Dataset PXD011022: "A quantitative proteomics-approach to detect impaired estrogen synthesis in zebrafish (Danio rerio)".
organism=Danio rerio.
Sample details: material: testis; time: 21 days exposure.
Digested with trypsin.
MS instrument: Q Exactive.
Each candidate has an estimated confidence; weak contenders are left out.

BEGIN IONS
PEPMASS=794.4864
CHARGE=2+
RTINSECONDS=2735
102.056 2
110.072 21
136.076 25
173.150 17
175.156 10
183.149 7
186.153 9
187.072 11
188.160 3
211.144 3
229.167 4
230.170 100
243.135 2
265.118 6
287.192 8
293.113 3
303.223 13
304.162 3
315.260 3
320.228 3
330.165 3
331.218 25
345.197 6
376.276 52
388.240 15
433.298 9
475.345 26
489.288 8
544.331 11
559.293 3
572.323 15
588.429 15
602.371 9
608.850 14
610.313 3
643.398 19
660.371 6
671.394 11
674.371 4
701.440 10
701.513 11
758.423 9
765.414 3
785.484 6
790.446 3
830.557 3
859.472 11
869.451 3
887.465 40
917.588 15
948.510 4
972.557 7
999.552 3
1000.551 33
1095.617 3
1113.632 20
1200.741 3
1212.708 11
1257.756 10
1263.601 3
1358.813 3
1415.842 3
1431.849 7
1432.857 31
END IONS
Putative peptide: [+229.1629]-TGPSVSELIVK[+229.1629], 99%
Modifications: a TMT 6/10/11-plex tag on the N-terminus and a TMT 6/10/11-plex tag on K11 | Molecular formula: C66[13C]8H128N14[15N]2O21 | Precursor error: -4.2 ppm | Explained intensity: 65% | Bonds covered: 9 of 10 | Taxon: Danio rerio | Observed mass: 1586.958 Da
Fragment annotation: 230.170 tag ion, 376.276 y(1), 887.465 b(7), 1000.551 b(8), 475.345 y(2), 331.218 b(1), 1113.632 b(9), 643.398 a(5), 572.323 b(4), 917.588 y(6), 588.429 y(3), 388.240 b(2), 303.223 a(1), 1212.708 b(10), 544.331 a(4), 859.472 a(7), 701.513 y(4), 671.394 b(5), 1257.756 y(10), 758.423 b(6), 972.557 a(8), 785.484 prec-H2O++, 1200.741 y(9), 830.557 y(5), 330.165 int(SEL), 1095.617 b(9)-H2O, 869.451 b(7)-H2O, 102.056 imm. E, 243.135 int(EL)